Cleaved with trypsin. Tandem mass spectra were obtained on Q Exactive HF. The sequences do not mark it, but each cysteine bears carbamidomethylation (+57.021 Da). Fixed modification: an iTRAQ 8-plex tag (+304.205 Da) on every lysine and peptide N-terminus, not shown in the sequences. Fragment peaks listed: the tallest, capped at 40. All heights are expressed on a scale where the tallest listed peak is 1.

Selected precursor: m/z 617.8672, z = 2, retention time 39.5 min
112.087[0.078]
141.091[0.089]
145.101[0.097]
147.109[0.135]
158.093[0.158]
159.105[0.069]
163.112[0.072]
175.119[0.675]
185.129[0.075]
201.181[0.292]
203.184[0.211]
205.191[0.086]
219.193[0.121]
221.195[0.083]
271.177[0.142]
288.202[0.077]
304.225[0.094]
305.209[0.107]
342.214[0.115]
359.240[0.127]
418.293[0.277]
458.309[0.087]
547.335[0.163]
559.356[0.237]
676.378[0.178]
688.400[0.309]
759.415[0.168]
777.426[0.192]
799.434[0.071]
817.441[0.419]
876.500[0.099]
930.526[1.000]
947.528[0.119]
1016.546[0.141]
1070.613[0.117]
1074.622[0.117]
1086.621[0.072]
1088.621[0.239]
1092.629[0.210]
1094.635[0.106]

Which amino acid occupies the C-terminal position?
Arginine, i.e. R.

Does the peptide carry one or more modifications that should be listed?
Negative.

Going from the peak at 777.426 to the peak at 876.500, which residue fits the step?
Between the peaks lies a gap of 99.074, matching valine (V), for which the residue mass is 99.068.

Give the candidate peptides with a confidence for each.
LEETVALR
Est. probability: 0.99

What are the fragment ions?
175.119,y1+
817.441,y7+
688.400,y6+
418.293,b1+
559.356,y5+
777.426,b4+
676.378,b3+
759.415,b4-H2O+
547.335,b2+
158.093,y1-NH3+
271.177,y2-NH3+
359.240,y3+
947.528,b6+
342.214,y3-NH3+
876.500,b5+
458.309,y4+
112.087,Imm-R-NH3
288.202,y2+
185.129,int AL
799.434,y7-H2O+

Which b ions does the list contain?
b1, b2, b3, b4, b5 and b6.

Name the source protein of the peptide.
Serine/threonine-protein phosphatase (PPP3CA, A0A452G868), residues 62 to 69.